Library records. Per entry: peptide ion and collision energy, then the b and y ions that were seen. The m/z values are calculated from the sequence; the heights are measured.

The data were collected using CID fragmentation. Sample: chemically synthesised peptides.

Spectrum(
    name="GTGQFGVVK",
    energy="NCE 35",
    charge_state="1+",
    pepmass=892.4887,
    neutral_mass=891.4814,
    mz=np.array([344.156, 345.250, 402.271, 491.225, 548.246, 549.340, 647.315, 677.398, 734.420, 746.383, 835.467]),
    height=np.array([34, 86, 999, 121, 69, 482, 431, 69, 431, 500, 34]),
    ion=["b4+", "y3+", "y4+", "b5+", "b6+", "y5+", "b7+", "y6+", "y7+", "b8+", "y8+"]
)

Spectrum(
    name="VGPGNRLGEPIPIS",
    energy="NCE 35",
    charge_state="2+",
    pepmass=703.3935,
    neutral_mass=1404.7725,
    mz=np.array([316.187, 425.214, 489.262, 526.324, 545.804, 548.311, 576.822, 581.315, 594.330, 625.349, 650.872, 653.859, 655.366, 694.399, 712.388, 751.421, 825.472, 880.464, 977.516, 981.573, 1090.600, 1249.690]),
    height=np.array([310, 10, 20, 90, 160, 20, 20, 40, 120, 220, 629, 60, 50, 140, 20, 50, 40, 200, 170, 20, 999, 20]),
    ion=["y3+", "b5+", "b10++", "y5+", "b11++", "y10++", "y11++", "b6+", "b12++", "y12++", "b13++", "y13++", "y6+", "b7+", "y7+", "b8+", "y8+", "b9+", "b10+", "y9+", "b11+", "y12+"]
)

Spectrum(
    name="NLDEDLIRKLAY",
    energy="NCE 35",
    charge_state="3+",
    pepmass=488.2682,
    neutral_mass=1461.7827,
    mz=np.array([228.134, 382.245, 438.787, 560.822, 618.335, 674.877]),
    height=np.array([60, 20, 20, 90, 999, 30]),
    ion=["b2+", "y6++", "y7++", "y9++", "y10++", "y11++"]
)

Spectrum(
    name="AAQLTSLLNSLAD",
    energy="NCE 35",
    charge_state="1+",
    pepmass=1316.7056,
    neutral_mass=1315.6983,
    mz=np.array([572.304, 632.325, 685.388, 745.409, 798.472, 832.441, 912.515, 933.489, 999.547, 1046.573, 1112.631, 1174.631, 1183.668]),
    height=np.array([10, 20, 90, 30, 280, 50, 200, 40, 410, 20, 490, 40, 999]),
    ion=["b6+", "y6+", "b7+", "y7+", "b8+", "y8+", "b9+", "y9+", "b10+", "y10+", "b11+", "y11+", "b12+"]
)

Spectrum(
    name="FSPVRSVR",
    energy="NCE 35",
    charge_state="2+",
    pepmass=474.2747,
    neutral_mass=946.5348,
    mz=np.array([175.119, 235.108, 259.164, 274.187, 308.698, 332.160, 357.224, 361.219, 387.219, 400.741, 431.229, 517.320, 587.330, 616.389, 674.362, 713.442, 773.430, 800.474]),
    height=np.array([573, 146, 24, 49, 12, 24, 999, 256, 24, 317, 49, 37, 97, 85, 73, 146, 439, 61]),
    ion=["y1+", "b2+", "y4++", "y2+", "y5++", "b3+", "y6++", "y3+", "b7++", "y7++", "b4+", "y4+", "b5+", "y5+", "b6+", "y6+", "b7+", "y7+"]
)

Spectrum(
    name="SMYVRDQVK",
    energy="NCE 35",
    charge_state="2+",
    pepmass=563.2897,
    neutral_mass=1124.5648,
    mz=np.array([219.080, 245.137, 246.181, 323.188, 372.722, 374.240, 382.143, 440.703, 454.253, 481.212, 489.267, 490.237, 519.774, 637.313, 645.368, 744.436, 752.340, 880.398, 907.500, 979.467]),
    height=np.array([133, 33, 78, 22, 44, 244, 155, 511, 677, 55, 133, 100, 278, 144, 189, 377, 899, 400, 655, 999]),
    ion=["b2+", "y4++", "y2+", "y5++", "y6++", "y3+", "b3+", "b7++", "y7++", "b4+", "y4+", "b8++", "y8++", "b5+", "y5+", "y6+", "b6+", "b7+", "y7+", "b8+"]
)

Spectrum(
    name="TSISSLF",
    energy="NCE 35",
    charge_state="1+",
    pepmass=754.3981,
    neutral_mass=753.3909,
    mz=np.array([302.171, 389.203, 453.234, 476.235, 566.318, 589.319]),
    height=np.array([18, 105, 175, 140, 140, 999]),
    ion=["b3+", "b4+", "y4+", "b5+", "y5+", "b6+"]
)

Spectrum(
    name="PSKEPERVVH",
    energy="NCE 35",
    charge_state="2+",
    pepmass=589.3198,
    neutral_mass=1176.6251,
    mz=np.array([313.187, 354.214, 433.230, 442.230, 497.277, 510.315, 511.785, 539.282, 540.793, 639.357, 668.325, 736.410, 865.453, 923.495, 993.548, 1022.563, 1080.580]),
    height=np.array([90, 30, 50, 450, 250, 110, 340, 100, 380, 20, 10, 999, 260, 60, 60, 649, 10]),
    ion=["b3+", "y3+", "y7++", "b4+", "y8++", "y4+", "b9++", "b5+", "y9++", "y5+", "b6+", "y6+", "y7+", "b8+", "y8+", "b9+", "y9+"]
)